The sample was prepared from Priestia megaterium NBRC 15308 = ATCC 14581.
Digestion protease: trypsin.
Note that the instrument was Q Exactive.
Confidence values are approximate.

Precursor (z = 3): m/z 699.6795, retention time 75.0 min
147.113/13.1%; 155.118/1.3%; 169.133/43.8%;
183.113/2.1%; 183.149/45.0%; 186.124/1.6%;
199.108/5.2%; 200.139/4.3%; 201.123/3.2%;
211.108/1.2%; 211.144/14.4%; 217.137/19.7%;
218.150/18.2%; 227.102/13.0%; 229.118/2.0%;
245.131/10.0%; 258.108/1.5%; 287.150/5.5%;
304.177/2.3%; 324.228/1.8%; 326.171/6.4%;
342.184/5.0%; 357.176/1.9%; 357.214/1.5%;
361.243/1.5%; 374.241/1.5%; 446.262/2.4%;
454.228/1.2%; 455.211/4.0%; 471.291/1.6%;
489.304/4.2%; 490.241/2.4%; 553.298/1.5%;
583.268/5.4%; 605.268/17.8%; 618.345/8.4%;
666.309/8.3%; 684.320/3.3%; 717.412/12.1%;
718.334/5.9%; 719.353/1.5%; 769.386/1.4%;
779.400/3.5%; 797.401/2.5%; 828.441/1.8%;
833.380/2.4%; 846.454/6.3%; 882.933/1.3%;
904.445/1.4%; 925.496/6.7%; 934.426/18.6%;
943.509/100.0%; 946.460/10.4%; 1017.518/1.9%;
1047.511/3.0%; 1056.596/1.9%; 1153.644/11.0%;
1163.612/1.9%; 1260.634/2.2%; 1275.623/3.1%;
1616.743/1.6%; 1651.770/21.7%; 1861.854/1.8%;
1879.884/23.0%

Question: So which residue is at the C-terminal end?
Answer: K, that is, lysine.

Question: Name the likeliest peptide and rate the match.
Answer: FRGEDLTDLGRFEDLDAK
Conf.: confident

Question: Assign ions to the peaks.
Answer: 147.113 y1 +K, 218.150 y2 +A, 446.262 y4 +LD, 1163.612 y10, 304.177 b2 +FR, 490.241 b4 +GE, 605.268 b5 +D, 934.426 b8 +LTD, 1047.511 b9 +L, 1260.634 b11 +GR, 1651.770 b14 +FED, 882.933 b15(2+) +L, 1879.884 b16 +D, 200.139 y2-H2O, 201.123 y2-NH3, 287.150 b2-NH3
Likely interfering peptide: LMPLPEVEQTIK (2+), giving 245.131 b2, 342.184 b3, 361.243 y3, 489.304 y4, 618.345 y5, 717.412 y6, 846.454 y7, 943.509 y8, 1056.596 y9, 1153.644 y10